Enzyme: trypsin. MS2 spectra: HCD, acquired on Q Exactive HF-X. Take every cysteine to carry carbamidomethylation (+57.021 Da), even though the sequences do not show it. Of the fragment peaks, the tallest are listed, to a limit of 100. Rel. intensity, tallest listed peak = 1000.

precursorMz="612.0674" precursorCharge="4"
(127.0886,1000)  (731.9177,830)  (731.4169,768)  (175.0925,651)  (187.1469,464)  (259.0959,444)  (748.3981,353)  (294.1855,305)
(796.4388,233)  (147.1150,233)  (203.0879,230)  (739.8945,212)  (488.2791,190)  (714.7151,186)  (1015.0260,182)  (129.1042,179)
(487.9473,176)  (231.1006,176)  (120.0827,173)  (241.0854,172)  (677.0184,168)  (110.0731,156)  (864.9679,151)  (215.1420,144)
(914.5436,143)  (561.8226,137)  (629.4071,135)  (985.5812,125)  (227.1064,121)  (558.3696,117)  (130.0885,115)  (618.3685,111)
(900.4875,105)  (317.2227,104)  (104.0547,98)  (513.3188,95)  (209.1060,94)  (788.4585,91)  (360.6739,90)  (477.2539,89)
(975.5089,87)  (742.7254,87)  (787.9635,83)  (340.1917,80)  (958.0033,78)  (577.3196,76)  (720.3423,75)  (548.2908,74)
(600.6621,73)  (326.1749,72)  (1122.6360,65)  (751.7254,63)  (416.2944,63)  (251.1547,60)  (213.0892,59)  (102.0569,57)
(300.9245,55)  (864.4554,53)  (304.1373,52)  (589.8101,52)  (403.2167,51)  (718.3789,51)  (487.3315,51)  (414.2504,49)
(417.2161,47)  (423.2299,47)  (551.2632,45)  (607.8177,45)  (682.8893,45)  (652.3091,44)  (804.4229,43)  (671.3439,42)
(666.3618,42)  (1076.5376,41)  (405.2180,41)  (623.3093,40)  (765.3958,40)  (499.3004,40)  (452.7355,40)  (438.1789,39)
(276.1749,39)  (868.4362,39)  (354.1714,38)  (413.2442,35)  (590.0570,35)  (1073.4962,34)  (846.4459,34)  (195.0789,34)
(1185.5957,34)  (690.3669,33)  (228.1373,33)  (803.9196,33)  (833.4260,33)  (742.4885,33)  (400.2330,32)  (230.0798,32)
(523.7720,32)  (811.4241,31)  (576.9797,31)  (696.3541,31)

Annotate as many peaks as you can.
147.1150 [y(1)], 294.1855 [y(2)], 423.2299 [y(3)], 623.3093 [y(5)], 864.4554 [y(7)], 1076.5376 [y(9)], 666.3618 [y(11)^2], 739.8945 [y(12)^2], 796.4388 [y(13)^2], 864.9679 [y(14)^2], 576.9797 [y(14)^3], 900.4875 [y(15)^2], 600.6621 [y(15)^3], 958.0033 [y(16)^2], 1015.0260 [y(17)^2], 677.0184 [y(17)^3], 714.7151 [y(18)^3], 748.3981 [y(19)^3], 203.0879 [b(2)], 304.1373 [b(3)], 129.1042 [y(1)-H2O], 130.0885 [y(1)-NH3], 276.1749 [y(2)-H2O], 405.2180 [y(3)-H2O], 846.4459 [y(7)-H2O], 607.8177 [y(10)-H2O^2], 175.0925 [a(2)], 438.1789 [internal-NDAH], 102.0569 [immonium E], 104.0547 [immonium M], 110.0731 [immonium H], 120.0827 [immonium F]

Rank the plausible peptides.
AMTLNDAHIFVRPDQIAEEFK (confidence 90%)

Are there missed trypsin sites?
No.

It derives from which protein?
Threonine--tRNA ligase (thrS, A0A2X0S0J4, Brochothrix thermosphacta), residues 377 to 397.